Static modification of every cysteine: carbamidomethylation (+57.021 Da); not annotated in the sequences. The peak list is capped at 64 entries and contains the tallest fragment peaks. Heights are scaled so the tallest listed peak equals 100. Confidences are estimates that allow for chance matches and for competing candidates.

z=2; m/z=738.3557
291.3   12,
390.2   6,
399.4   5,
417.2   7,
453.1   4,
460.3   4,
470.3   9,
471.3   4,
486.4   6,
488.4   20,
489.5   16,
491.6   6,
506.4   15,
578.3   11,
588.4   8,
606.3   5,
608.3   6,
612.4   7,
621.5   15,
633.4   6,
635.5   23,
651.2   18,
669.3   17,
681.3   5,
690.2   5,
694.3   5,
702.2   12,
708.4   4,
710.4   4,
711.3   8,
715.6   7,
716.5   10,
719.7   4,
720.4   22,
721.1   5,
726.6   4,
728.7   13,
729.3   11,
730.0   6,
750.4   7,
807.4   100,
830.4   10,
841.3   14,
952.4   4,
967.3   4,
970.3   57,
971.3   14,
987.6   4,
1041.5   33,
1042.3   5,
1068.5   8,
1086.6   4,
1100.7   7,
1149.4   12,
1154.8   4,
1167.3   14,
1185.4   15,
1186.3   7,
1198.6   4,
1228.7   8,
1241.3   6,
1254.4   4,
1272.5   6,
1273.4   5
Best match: SFSLAYGDGSTVSGK (0.99)
Modified residues: none
Molecular formula: C64H98N16O24
Precursor mass error: +1.9 ppm
Intensity explained: 65%
Protein match: Peptidase A1 domain-containing protein (M408DRAFT_177621, A0A0C2WKB8)
Order not shown by the fragments: S1-F2, S10-T11, G14-K15
What each peak is: 291.3 [y3] | 390.2 [y4] | 417.2 [b4-H2O] | 488.4 [b5-H2O] | 506.4 [b5] | 578.3 [y6] | 621.5 [y13^2+] | 635.5 [y7] | 651.2 [b6-H2O] | 669.3 [b6] | 708.4 [b7-H2O] | 729.3 [parent-H2O^2+] | 750.4 [y8] | 807.4 [y9] | 841.3 [b8] | 952.4 [y10-H2O] | 967.3 [b10-H2O] | 970.3 [y10] | 971.3 [y10 M+1] | 1041.5 [y11] | 1042.3 [y11 M+1] | 1068.5 [b11-H2O] | 1086.6 [b11] | 1154.8 [y12] | 1167.3 [b12-H2O] | 1185.4 [b12] | 1186.3 [b12 M+1] | 1254.4 [b13-H2O] | 1272.5 [b13] | 1273.4 [b13 M+1]

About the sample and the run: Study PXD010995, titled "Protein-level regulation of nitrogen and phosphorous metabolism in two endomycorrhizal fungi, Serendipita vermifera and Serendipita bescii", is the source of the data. organism=Serendipita vermifera MAFF 305830. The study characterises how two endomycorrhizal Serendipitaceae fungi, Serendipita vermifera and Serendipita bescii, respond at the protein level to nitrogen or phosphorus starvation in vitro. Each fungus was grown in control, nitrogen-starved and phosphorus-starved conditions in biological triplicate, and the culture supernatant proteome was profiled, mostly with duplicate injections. enzyme=trypsin. The fragment scans are low resolution (about ±0.5 m/z).